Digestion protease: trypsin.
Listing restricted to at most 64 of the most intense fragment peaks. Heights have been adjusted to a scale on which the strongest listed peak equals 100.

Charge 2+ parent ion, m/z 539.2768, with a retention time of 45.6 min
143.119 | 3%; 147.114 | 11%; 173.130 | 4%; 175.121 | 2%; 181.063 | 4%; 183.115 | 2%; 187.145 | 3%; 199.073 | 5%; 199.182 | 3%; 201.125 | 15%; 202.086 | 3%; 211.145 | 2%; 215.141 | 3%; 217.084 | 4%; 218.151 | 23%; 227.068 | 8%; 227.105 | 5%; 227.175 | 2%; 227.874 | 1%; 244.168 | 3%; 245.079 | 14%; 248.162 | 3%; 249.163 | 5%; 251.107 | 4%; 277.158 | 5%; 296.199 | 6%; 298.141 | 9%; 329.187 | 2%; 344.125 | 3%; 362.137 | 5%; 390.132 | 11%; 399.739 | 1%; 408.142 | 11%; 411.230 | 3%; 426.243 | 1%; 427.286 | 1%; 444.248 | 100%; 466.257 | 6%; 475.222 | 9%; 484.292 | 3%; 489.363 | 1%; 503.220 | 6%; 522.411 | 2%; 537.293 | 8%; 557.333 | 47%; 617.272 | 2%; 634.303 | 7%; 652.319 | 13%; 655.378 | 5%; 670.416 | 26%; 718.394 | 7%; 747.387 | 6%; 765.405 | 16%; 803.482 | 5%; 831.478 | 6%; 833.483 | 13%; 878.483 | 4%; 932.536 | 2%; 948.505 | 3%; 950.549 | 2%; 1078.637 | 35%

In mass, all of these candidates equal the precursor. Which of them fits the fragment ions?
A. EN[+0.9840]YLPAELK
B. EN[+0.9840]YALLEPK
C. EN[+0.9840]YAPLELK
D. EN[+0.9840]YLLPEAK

D fits best. The b and y ions that match come to 7 for A, 7 for B, 6 for C and 9 for D.

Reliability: 99%
Ions assigned: {"147.11": "y1", "218.15": "y2", "444.25": "y4", "557.33": "y5", "670.42": "y6", "833.48": "y7", "948.51": "y8", "245.08": "b2", "408.14": "b3", "201.13": "y2-NH3", "329.19": "y3-H2O", "227.07": "b2-H2O", "390.13": "b3-H2O", "503.22": "b4-H2O", "217.08": "a2", "199.18": "internal-LL-CO", "211.15": "internal-LP", "227.11": "internal-PE", "227.18": "internal-LL", "249.16": "internal-YL-CO", "277.16": "internal-YL", "298.14": "internal-PEA", "411.23": "internal-LPEA"}